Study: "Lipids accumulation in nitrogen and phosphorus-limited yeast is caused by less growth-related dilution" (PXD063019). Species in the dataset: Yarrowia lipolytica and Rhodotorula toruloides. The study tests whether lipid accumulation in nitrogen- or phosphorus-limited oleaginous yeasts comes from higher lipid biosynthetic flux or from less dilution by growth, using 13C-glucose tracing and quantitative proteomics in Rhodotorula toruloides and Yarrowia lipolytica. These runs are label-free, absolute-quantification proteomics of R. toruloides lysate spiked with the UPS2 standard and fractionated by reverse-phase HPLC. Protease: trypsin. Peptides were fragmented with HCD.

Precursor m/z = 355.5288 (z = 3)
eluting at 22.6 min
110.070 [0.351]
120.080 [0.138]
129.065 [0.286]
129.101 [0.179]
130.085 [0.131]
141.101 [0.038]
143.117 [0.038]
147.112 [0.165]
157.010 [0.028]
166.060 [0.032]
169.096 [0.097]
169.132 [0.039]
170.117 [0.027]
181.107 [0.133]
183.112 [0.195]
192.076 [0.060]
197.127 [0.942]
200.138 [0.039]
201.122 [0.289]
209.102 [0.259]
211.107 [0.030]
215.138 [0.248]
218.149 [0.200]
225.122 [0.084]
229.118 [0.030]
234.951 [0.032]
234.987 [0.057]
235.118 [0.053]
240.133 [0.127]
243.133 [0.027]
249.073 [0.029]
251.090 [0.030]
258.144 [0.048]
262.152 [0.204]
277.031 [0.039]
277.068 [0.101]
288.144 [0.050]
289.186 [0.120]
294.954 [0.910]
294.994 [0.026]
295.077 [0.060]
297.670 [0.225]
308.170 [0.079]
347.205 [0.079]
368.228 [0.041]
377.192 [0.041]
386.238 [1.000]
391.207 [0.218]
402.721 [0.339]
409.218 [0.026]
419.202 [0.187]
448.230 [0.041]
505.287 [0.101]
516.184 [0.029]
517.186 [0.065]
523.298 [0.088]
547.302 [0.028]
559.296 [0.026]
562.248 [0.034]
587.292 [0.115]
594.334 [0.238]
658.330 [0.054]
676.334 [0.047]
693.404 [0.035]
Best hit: EIEVAHPAAK, 99%
Modified residues: none; Chemical formula: C47H77N13O15; Monoisotopic mass: 1063.5662 Da; Error: -1.5 ppm; Backbone bonds with an ion: 8 of 9; Neutral mass: 1063.565 Da
Identified fragments:
386.238 y4
110.070 imm H
402.721 y8-H2O 2+
201.122 y2-NH3
209.102 int AH
215.138 a2
594.334 y6
297.670 y6 2+
262.152 y5 2+
218.149 y2
129.101 y1-H2O
147.112 y1
181.107 int AH-CO
130.085 y1-NH3
240.133 int PAA
289.186 y3
169.096 int PA
523.298 y5
225.122 b2-H2O
308.170 int VAH
347.205 y7 2+
235.118 int HP
377.192 int AHPA
368.228 y4-H2O
200.138 y2-H2O
141.101 int PA-CO
693.404 y7
229.118 int EV
211.107 int EV-H2O
243.133 b2